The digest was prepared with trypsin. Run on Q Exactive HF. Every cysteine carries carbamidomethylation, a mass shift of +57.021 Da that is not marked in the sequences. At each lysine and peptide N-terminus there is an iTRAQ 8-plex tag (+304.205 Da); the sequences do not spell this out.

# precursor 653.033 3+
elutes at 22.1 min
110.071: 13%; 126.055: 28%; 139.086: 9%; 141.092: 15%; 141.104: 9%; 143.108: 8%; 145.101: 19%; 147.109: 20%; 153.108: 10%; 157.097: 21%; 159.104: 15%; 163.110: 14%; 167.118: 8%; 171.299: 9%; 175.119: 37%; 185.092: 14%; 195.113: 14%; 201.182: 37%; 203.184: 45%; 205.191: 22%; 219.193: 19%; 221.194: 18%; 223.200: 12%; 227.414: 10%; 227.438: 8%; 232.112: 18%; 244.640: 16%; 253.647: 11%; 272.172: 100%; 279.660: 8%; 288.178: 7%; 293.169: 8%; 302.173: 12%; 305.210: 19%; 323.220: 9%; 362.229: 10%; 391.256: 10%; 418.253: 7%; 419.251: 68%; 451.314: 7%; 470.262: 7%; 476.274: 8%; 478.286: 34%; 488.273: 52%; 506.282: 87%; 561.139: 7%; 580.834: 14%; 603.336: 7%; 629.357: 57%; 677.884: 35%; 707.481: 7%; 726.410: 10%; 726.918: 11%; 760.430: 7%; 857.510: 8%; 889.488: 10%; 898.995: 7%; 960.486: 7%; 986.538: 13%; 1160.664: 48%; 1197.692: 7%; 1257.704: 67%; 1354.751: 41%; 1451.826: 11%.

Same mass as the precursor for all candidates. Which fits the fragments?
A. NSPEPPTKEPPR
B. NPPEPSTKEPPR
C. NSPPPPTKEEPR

C fits best.

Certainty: 99%
Interpreted peaks:
175.119 → y1
272.172 → y2
1160.664 → y7
580.834 → y7^2+
1257.704 → y8
629.357 → y8^2+
1354.751 → y9
677.884 → y9^2+
1451.826 → y10
726.410 → y10^2+
419.251 → b1
506.282 → b2
603.336 → b3
488.273 → b2-H2O
391.256 → a1
478.286 → a2
157.097 → internal SP-CO
167.118 → internal PP-CO
185.092 → internal SP
195.113 → internal PP
889.488 → internal PTKEE
986.538 → internal PPTKEE
305.210 → cleaved tag
726.918 → y10^2+ isotope